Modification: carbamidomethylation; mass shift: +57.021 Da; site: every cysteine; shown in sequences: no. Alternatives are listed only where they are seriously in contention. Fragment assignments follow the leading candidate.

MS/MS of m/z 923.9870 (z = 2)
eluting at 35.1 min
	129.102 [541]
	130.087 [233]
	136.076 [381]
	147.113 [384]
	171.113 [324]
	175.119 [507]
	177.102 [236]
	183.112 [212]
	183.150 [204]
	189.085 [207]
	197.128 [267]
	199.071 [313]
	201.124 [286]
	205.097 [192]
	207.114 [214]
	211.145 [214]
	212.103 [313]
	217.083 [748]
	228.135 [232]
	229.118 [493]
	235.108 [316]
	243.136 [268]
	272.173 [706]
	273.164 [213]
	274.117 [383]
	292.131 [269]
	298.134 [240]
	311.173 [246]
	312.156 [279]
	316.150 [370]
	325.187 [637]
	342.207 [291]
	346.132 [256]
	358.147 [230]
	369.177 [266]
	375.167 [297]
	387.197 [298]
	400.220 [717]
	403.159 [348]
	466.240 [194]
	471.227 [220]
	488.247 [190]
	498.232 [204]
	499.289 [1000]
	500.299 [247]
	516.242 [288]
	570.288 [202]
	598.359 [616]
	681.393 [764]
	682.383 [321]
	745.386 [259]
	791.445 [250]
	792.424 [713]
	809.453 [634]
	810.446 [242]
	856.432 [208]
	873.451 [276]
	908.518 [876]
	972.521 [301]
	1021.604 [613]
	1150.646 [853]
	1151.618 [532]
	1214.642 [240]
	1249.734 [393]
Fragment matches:
y1+ 147.11
y4+ 400.22
y5+ 499.29
y6+ 598.36
y7+ 745.39
y8+ 873.45
y9+ 972.52
y11+ 1214.64
b2+ 171.11
y1-H2O+ 129.10
y1-NH3+ 130.09
y7-CH4SO+ 681.39
y8-CH4SO+ 809.45
y8-NH3+ 856.43
y9-CH4SO+ 908.52
y10-CH4SO+ 1021.60
y11-CH4SO+ 1150.65
b5-H2O+ 516.24
internal GFS-H2O 274.12
internal GFS 292.13
internal SEV 316.15
Proposed peptide: LGFSEVELVQM(+15.99)VVD(-18.01)GVK
Est. probability: 0.85
Also possible: none of these [0.15]
Mods: oxidation on M11 and dehydration on D14; Elemental formula: C83H135N19O26S; Precursor mass error: +2.6 ppm; Bonds covered: 9 of 16; Order taken from the database: L1-G2, F3-V6, E7-L8, D14-V16

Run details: The origin of the sample is Mus musculus. Retina lysates in T-PER, SDS-PAGE with lanes cut into 3 fractions, in-gel trypsin digestion; nano-LC on a C18 column coupled to a Q Exactive HF-X, top-18 data-dependent MS2. Recorded for this sample: strain: C57BL/6J; material: retina; extract: global proteome (no glycan enrichment). Proteolysis: trypsin. Peptide fragmentation: HCD.